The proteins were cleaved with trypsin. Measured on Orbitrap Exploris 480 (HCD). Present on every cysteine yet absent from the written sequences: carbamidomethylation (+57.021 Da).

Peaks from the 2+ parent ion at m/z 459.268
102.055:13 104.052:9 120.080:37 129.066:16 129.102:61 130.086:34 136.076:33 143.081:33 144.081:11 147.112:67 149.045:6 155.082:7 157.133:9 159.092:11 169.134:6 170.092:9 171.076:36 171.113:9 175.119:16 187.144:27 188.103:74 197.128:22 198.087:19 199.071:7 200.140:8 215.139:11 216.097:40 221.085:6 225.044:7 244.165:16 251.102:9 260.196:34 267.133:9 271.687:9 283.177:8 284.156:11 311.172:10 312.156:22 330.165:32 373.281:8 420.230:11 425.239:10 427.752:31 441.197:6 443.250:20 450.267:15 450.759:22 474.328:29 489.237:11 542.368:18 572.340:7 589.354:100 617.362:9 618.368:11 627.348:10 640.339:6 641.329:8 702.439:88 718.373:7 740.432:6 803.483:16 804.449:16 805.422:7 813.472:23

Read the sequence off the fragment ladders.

The 2+ precursor ion, m/z 459.268, has neutral mass 916.521 Da.

y ions, from the C-terminus, starting at water plus a proton (19.018):
y1 147.112: +128.094 = K
y2 260.196: +113.084 = L/I
y3 373.281: +113.085 = L/I
y4 474.328: +101.047 = T
y5 589.354: +115.026 = D
y6 702.439: +113.085 = L/I
y7 803.483: +101.044 = T
From the final y ion to the whole peptide (MH+): 114.05 = N

The peptide NTIDTLIK is the match, with a theoretical mass of 916.523 Da. Caveat: nothing in these steps tells L from I.

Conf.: confident, 99%
Fragment annotation: y5 at 589.354 | y6 at 702.439 | a2 at 188.103 | y1 at 147.112 | y1-H2O at 129.102 | b2 at 216.097 | y1-NH3 at 130.086 | y2 at 260.196 | int(TID) at 330.165 | y4 at 474.328 | int(TI-CO) at 187.144 | prec-NH3++ at 450.759 | int(TI-H2O) at 197.128 | b3-NH3 at 312.156 | int(IDTL) at 443.250 | b2-H2O at 198.087 | y7 at 803.483 | prec-H2O++ at 450.267 | int(TI) at 215.139 | b3-H2O at 311.172 | y3 at 373.281 | b2-NH3 at 199.071